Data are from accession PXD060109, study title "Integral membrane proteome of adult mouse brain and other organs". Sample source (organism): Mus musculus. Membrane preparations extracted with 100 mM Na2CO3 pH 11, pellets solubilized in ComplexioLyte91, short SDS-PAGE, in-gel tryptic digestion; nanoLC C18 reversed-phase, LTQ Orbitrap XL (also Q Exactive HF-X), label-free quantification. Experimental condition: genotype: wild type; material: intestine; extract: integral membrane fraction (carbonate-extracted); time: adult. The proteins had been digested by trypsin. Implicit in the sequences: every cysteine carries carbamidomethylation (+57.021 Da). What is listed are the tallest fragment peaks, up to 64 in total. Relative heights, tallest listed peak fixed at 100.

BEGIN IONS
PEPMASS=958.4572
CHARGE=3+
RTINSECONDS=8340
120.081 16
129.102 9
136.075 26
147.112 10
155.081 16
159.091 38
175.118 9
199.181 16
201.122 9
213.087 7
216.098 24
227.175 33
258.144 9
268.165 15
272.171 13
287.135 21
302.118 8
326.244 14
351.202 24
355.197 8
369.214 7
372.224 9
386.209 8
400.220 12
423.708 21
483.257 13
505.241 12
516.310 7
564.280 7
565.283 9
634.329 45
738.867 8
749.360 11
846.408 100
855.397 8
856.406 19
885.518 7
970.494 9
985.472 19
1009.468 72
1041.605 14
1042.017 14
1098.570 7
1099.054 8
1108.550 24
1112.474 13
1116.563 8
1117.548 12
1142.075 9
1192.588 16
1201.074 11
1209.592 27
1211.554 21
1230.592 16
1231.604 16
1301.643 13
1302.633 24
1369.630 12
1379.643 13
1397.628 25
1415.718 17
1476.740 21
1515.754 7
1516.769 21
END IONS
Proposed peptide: ESDGTTSLIGEVWPGLTVYPDFTNPR with a sodium ion in place of a proton (+21.982 Da) (unlocalised)
Certainty: fairly confident
Close rivals: none
From protein: Sucrase-isomaltase, intestinal (Sis, F8VQM5); Neutral mass: 2872.350 Da
Fragment annotation: y1 +R at 175.12, y2 +P at 272.17, y3 +N at 386.21, y5 +FT at 634.33, y6 +D at 749.36, y7 +P at 846.41, y7 2+ at 423.71, y8 +Y at 1009.47, y8 2+ at 505.24, y9 +V at 1108.55, y10 +T at 1209.59, y13 +PGL at 1476.74, y13 2+ at 738.87, y17 2+ at 985.47, y18 2+ +I at 1042.02, y19 2+ +L at 1098.57, y20 2+ +S at 1142.08, y21 2+ +T at 1192.59, b11 at 1112.47, b12 +V at 1211.55, b13 +W at 1397.63, a13 at 1369.63, internal-PG at 155.08, internal-LI-CO at 199.18, internal-SL at 201.12, internal-PD at 213.09, internal-TN at 216.10, internal-LI at 227.18, internal-PGL at 268.17, internal-PGLT at 369.21, immonium F at 120.08, immonium Y at 136.08, immonium W at 159.09